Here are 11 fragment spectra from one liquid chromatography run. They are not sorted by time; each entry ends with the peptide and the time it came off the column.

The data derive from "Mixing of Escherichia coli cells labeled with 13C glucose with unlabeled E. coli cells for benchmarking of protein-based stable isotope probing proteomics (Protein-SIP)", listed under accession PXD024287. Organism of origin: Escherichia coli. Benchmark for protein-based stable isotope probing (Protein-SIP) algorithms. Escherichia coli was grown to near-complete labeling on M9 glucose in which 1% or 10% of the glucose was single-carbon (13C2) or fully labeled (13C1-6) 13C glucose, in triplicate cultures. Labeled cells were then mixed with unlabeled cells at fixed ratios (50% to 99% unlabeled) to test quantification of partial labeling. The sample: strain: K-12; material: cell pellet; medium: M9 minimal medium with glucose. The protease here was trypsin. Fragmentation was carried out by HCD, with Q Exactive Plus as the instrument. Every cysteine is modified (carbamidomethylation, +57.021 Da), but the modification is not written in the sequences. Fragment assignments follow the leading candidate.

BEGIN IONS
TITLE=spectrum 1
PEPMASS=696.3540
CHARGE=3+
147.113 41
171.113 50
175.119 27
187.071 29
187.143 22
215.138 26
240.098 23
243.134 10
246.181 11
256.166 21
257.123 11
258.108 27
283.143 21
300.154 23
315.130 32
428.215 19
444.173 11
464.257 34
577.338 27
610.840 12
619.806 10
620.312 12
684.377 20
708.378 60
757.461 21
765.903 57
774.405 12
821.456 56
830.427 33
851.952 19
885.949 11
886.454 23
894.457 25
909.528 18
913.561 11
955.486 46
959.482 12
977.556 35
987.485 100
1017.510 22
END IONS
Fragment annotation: 147.113 = y1 +K, 246.181 = y2 +V, 464.257 = y4 +AM[+15.9949], 577.338 = y5 +I, 708.378 = y6 +M, 821.456 = y7 +L, 977.556 = y9 +GV, 610.840 = y11^2 +DK, 684.377 = y12^2 +F, 765.903 = y13^2 +Y, 830.427 = y14^2 +E, 894.457 = y15^2 +Q, 987.485 = y17^2 +GE, 171.113 = b2 +IG, 300.154 = b3 +E, 428.215 = b4 +Q, 757.461 = y7-CH4SO, 885.949 = y15-NH3^2, 955.486 = y17-CH4SO^2, 187.071 = int(GE), 240.098 = int(EQ-H2O), 258.108 = int(EQ), 315.130 = int(GEQ), 444.173 = int(GEQE), 886.454 = y15-NH3^2 isotope
Putative IDs: {"IGEQEYFDKGVLMIAM[+15.9949]VK": "secure, 99%"}
RT (min): 92.5

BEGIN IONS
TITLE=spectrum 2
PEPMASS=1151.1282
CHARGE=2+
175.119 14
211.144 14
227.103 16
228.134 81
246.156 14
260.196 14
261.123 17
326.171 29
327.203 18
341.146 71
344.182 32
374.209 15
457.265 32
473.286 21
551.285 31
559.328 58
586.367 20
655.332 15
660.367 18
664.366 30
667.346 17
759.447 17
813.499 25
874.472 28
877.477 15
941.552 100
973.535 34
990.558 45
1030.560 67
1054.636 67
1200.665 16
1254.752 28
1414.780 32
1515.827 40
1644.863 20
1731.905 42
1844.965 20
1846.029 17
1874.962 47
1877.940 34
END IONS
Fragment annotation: 175.119 = y1 +R, 246.156 = y2 +A, 473.286 = y4 +NI, 586.367 = y5 +L, 813.499 = y7 +NI, 941.552 = y9 +GA, 1054.636 = y10 +I, 1254.752 = y12 +SI, 1414.780 = y13 +C, 1515.827 = y14 +T, 1644.863 = y15 +E, 1731.905 = y16 +S, 344.182 = b3 +LTE, 457.265 = b4 +I, 326.171 = b3-H2O, 228.134 = int(NI)
Putative IDs: {"LTEILSETCSIIGANILNIAR": "secure, 99%"}
RT (min): 117.1

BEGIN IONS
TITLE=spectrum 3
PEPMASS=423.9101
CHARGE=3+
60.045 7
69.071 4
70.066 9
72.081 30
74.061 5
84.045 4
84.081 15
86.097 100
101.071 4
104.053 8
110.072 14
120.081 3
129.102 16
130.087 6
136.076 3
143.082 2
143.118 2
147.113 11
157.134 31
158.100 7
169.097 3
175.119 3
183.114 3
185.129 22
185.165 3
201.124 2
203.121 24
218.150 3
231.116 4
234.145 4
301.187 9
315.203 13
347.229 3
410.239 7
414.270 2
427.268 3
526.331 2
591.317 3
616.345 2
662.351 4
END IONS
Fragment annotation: 147.113 = y1 +K, 74.061 = y1^2, 218.150 = y2 +A, 315.203 = y3 +P, 414.270 = y4 +V, 427.268 = b4, 526.331 = b5 +V, 129.102 = y1-H2O, 130.087 = y1-NH3, 201.124 = y2-NH3, 183.114 = b2-NH3, 410.239 = b4-NH3, 157.134 = int(AI-CO), 169.097 = int(PA), 185.129 = int(AI), 60.045 = imm(S), 70.066 = imm(P), 72.081 = imm(V), 84.045 = imm(Q-NH3), 84.081 = imm(K-NH3), 86.097 = imm(L/I), 101.071 = imm(Q)
Putative IDs: {"KAINVSDQVPAK": "secure, 99%"}
RT (min): 39.6

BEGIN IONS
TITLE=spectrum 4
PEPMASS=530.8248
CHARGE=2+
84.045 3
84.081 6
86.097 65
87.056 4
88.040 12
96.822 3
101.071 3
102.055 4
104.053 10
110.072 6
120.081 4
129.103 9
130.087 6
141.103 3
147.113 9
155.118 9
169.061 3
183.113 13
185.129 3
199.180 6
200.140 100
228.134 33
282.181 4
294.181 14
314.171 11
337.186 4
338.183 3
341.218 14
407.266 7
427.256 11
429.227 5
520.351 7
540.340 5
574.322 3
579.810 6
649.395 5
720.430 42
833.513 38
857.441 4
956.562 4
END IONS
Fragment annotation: 147.113 = y1 +K, 294.181 = y2 +F, 407.266 = y3 +L, 520.351 = y4 +L, 649.395 = y5 +E, 720.430 = y6 +A, 833.513 = y7 +I, 228.134 = b2 +NL, 341.218 = b3 +I, 129.103 = y1-H2O, 130.087 = y1-NH3, 87.056 = a1, 200.140 = a2, 185.129 = int(IA), 314.171 = int(IAE), 427.256 = int(LIAE), 84.045 = imm(E-H2O), 84.081 = imm(K-NH3), 86.097 = imm(L/I), 102.055 = imm(E), 120.081 = imm(F)
Putative IDs: {"NLIAELLFK": "secure, 99%"}
RT (min): 106.9

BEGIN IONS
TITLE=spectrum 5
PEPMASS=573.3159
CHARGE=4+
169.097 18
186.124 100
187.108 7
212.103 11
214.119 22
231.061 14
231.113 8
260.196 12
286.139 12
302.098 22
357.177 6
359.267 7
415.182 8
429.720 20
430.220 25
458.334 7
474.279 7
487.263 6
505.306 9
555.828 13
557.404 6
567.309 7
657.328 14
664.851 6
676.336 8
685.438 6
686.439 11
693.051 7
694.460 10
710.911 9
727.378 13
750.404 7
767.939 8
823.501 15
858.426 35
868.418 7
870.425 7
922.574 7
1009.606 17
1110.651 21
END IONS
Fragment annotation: 260.196 = y2 +LK, 359.267 = y3 +V, 458.334 = y4 +V, 557.404 = y5 +V, 694.460 = y6 +H, 823.501 = y7 +E, 922.574 = y8 +V, 1009.606 = y9 +S, 505.306 = y9^2, 1110.651 = y10 +T, 555.828 = y10^2, 710.911 = y13^2 +PNV, 474.279 = y13^3, 767.939 = y14^2 +N, 693.051 = y19^3, 214.119 = b2 +NV, 870.425 = b8, 676.336 = b13-NH3^2, 858.426 = b16-H2O^2, 186.124 = a2, 169.097 = int(SV-H2O), 187.108 = int(SV), 212.103 = int(NP), 231.061 = int(DD), 302.098 = int(DDA), 415.182 = int(DDAL)
Putative IDs: {"NVDDALKNPNVTSVEHVVVLK": "secure, 99%"}
RT (min): 75.9

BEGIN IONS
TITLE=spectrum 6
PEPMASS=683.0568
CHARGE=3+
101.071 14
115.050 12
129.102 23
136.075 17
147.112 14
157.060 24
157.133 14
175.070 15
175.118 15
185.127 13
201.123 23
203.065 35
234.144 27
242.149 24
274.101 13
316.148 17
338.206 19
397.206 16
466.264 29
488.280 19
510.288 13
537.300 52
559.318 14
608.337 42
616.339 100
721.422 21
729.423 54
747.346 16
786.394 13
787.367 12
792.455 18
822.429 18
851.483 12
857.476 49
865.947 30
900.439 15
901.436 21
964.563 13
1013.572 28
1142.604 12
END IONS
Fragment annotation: 175.118 = y1 +R, 488.280 = y4 +ALE, 559.318 = y5 +A, 616.339 = y6 +G, 729.423 = y7 +L, 857.476 = y8 +Q, 1013.572 = y10 +GV, 1142.604 = y11 +E, 338.206 = b3 +[-17.0265]-QLI, 466.264 = b4 +Q, 537.300 = b5 +A, 608.337 = b6 +A, 721.422 = b7 +L, 792.455 = b8 +A, 157.133 = int(AL-CO), 185.127 = int(AL), 242.149 = int(IQ), 101.071 = imm(Q)
Putative IDs: {"[-17.0265]-QLIQAALALEGVQLGAALER": "secure, 99%"}
Probable second peptide in the scan: SDLSADINEHLIVELYSK/3 at m/z 682.69, with 147.112 = y1, 203.065 = b2, 234.144 = y2, 316.148 = b3, 397.206 = y3, 510.288 = y4, 851.483 = y7, 964.563 = y8
RT (min): 126.8

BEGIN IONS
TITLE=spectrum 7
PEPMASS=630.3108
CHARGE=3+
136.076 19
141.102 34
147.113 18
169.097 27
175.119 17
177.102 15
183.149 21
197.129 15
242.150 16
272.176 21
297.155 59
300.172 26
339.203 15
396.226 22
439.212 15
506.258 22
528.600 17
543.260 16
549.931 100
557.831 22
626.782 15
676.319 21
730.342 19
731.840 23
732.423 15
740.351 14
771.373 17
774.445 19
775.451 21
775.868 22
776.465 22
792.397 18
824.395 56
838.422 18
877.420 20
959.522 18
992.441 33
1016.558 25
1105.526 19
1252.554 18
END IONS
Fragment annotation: 147.113 = y1 +K, 506.258 = y5, 730.342 = y7 +SH, 877.420 = y8 +F, 439.212 = y8^2, 992.441 = y9 +D, 1105.526 = y10 +I, 1252.554 = y11 +M[+15.9949], 626.782 = y11^2, 676.319 = y12^2 +V, 740.351 = y13^2 +Q, 775.868 = y14^2 +A, 824.395 = y15^2 +P, 549.931 = y15^3, 242.150 = b3 +AGL, 339.203 = b4 +P, 731.840 = y13-NH3^2, 792.397 = y15-CH4SO^2, 297.155 = int(PAQ), 396.226 = int(PAQV), 543.260 = int(PAQVM[+15.9949])
Putative IDs: {"AGLPAQVM[+15.9949]IDFSHANSSK": "secure, 99%"}
RT (min): 70.0

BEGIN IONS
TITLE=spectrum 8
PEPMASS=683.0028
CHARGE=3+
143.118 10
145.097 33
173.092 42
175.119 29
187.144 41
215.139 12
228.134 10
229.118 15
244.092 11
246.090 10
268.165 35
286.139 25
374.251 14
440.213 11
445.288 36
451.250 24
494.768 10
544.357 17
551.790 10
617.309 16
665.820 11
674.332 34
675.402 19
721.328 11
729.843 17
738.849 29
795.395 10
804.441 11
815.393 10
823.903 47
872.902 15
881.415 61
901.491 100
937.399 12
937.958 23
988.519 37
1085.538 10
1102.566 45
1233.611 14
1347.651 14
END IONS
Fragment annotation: 175.119 = y1 +R, 374.251 = y3 +AK, 445.288 = y4 +A, 544.357 = y5 +V, 675.402 = y6 +M, 804.441 = y7 +E, 901.491 = y8 +P, 451.250 = y8^2, 988.519 = y9 +S, 494.768 = y9^2, 1102.566 = y10 +N, 551.790 = y10^2, 1233.611 = y11 +M, 617.309 = y11^2, 1347.651 = y12 +N, 674.332 = y12^2, 738.849 = y13^2 +E, 795.395 = y14^2 +L, 823.903 = y15^2 +G, 881.415 = y16^2 +D, 937.958 = y17^2 +I, 173.092 = b2 +AT, 1085.538 = y10-NH3, 665.820 = y12-NH3^2, 729.843 = y13-H2O^2, 815.393 = y15-NH3^2, 872.902 = y16-NH3^2, 268.165 = b3-H2O, 440.213 = b5-H2O, 145.097 = a2, 187.144 = int(TI-CO), 215.139 = int(TI), 229.118 = int(ID), 244.092 = int(EN), 246.090 = int(NM), 286.139 = int(IDG)
Putative IDs: {"ATIDGLENMNSPEMVAAKR": "secure, 99%"}
RT (min): 68.5

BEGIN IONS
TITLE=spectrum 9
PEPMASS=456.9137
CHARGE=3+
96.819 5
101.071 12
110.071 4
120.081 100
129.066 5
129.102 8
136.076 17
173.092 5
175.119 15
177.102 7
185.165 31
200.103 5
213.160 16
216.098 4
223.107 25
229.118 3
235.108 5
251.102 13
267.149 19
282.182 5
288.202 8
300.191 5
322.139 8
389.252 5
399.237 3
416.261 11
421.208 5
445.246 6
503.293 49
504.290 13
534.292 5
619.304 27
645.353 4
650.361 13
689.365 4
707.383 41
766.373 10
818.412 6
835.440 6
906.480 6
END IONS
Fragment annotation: 175.119 = y1 +R, 288.202 = y2 +L, 416.261 = y3 +Q, 503.293 = y4 +S, 650.361 = y5 +F, 707.383 = y6 +G, 835.440 = y7 +Q, 906.480 = y8 +A, 213.160 = b2 +IV, 300.191 = b3 +S, 534.292 = b5 +YA, 399.237 = y3-NH3, 689.365 = y6-H2O, 818.412 = y7-NH3, 282.182 = b3-H2O, 445.246 = b4-H2O, 185.165 = a2, 200.103 = int(AQ), 216.098 = int(SQ), 223.107 = int(SY-CO), 235.108 = int(YA), 251.102 = int(SY), 322.139 = int(SYA), 421.208 = int(VSYA), 101.071 = imm(Q), 120.081 = imm(F), 136.076 = imm(Y)
Putative IDs: {"IVSYAQGFSQLR": "secure, 99%"}
RT (min): 71.6

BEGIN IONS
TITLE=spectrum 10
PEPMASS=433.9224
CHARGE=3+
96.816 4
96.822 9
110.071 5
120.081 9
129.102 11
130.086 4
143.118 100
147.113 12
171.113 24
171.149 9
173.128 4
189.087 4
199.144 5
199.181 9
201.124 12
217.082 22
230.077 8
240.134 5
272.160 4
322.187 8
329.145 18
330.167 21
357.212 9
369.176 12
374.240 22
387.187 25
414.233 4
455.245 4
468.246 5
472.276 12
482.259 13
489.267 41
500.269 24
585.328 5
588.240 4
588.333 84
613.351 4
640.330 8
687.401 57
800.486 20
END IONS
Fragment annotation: 147.113 = y1 +K, 374.240 = y3 +NL, 489.267 = y4 +D, 588.333 = y5 +V, 687.401 = y6 +V, 800.486 = y7 +L, 171.113 = b2 +GI, 272.160 = b3 +T, 387.187 = b4 +D, 500.269 = b5 +I, 613.351 = b6 +L, 129.102 = y1-H2O, 130.086 = y1-NH3, 357.212 = y3-NH3, 369.176 = b4-H2O, 482.259 = b5-H2O, 143.118 = a2, 472.276 = a5, 171.149 = int(VV-CO), 189.087 = int(TD-CO), 199.144 = int(VV), 217.082 = int(TD), 230.077 = int(DN), 329.145 = int(VDN), 330.167 = int(ITD)
Putative IDs: {"GITDILVVDNLK": "secure, 99%"}
RT (min): 96.1

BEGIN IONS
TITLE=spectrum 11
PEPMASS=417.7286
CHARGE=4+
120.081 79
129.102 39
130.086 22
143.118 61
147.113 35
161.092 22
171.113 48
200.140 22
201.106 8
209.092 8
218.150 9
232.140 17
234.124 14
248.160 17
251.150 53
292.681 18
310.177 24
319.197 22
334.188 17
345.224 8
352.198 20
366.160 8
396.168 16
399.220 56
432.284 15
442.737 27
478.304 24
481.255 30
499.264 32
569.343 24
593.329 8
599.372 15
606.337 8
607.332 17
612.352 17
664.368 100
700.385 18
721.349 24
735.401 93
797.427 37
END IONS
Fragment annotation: 147.113 = y1 +K, 248.160 = y2 +T, 319.197 = y3 +A, 432.284 = y4 +I, 569.343 = y5 +H, 700.385 = y6 +M, 797.427 = y7 +P, 399.220 = y7^2, 442.737 = y8^2 +S, 251.150 = b2 +IH, 352.198 = b3 +T, 499.264 = b4 +F, 612.352 = b5 +I, 129.102 = y1-H2O, 130.086 = y1-NH3, 334.188 = b3-H2O, 481.255 = b4-H2O, 366.160 = int(PMH), 120.081 = imm(F)
Putative IDs: {"IHTFIATSPMHIATK": "secure, 99%"}
Probable second peptide in the scan: VAADFLAK/2 at m/z 417.74, with 171.113 = b2, 218.150 = y2, 478.304 = y4, 593.329 = y5, 664.368 = y6, 735.401 = y7
RT (min): 59.5